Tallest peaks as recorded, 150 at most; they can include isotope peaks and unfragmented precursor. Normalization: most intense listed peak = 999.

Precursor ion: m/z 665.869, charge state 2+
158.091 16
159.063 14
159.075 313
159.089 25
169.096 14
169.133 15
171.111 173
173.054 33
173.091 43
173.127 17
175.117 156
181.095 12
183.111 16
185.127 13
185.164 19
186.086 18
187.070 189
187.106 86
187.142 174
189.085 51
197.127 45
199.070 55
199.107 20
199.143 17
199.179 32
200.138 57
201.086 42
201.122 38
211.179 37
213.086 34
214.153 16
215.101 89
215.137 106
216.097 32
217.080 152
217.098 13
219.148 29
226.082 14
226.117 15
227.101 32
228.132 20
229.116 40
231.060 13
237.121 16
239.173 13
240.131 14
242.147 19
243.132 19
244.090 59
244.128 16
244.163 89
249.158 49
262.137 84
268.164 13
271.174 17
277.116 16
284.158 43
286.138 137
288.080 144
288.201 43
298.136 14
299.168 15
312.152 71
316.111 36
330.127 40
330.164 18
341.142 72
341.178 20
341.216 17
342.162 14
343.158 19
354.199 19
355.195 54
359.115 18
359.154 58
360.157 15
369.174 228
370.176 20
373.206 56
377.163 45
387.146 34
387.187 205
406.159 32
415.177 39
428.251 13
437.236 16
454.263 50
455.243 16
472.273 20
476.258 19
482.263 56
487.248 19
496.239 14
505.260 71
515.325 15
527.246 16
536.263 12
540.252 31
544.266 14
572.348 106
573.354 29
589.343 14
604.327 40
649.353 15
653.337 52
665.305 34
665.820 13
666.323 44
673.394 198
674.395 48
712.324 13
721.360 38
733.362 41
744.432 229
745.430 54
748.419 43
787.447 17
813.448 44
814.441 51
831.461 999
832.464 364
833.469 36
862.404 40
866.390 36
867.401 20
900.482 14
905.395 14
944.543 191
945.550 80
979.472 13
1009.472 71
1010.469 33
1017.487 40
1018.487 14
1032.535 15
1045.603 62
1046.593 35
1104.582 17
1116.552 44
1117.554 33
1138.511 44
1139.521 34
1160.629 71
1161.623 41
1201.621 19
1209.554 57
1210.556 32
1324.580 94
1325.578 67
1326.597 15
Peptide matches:
1) GLDTISATGNILR	0.99
Molecular formula: C56H99N17O20
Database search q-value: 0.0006
Stretches of unproven order: G1-L2, N10-I11
Peaks accounted for:
- 158.091: y1-NH3
- 159.075: internal-SA
- 171.111: b2
- 173.091: internal-AT
- 173.127: internal-IS-CO
- 175.117: y1
- 183.111: internal-IS-H2O
- 187.142: internal-TI-CO
- 189.085: internal-DT-CO
- 197.127: internal-TI-H2O
- 199.070: internal-DT-H2O
- 200.138: internal-NI-CO
- 201.122: internal-IS
- 215.137: internal-TI
- 217.080: internal-DT
- 228.132: internal-NI
- 229.116: internal-LD
- 271.174: y2-NH3
- 286.138: b3
- 288.201: y2
- 312.152: internal-LDT-H2O
- 330.164: internal-LDT
- 341.216: internal-NIL
- 369.174: b4-H2O
- 370.176: b4-H2O 13C
- 373.206: internal-TISA
- 387.187: b4
- 482.263: b5-H2O
- 515.325: y4
- 572.348: y5
- 573.354: y5 13C
- 673.394: y6
- 674.395: y6 13C
- 744.432: y7
- 745.430: y7 13C
- 813.448: y8-H2O
- 814.441: y8-NH3
- 831.461: y8
- 832.464: y8 13C
- 833.469: y8 13C2
- 944.543: y9
- 945.550: y9 13C
- 1160.629: y11
- 1161.623: y11 13C

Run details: Proteolysis was carried out with trypsin. Analysis was carried out on Q Exactive.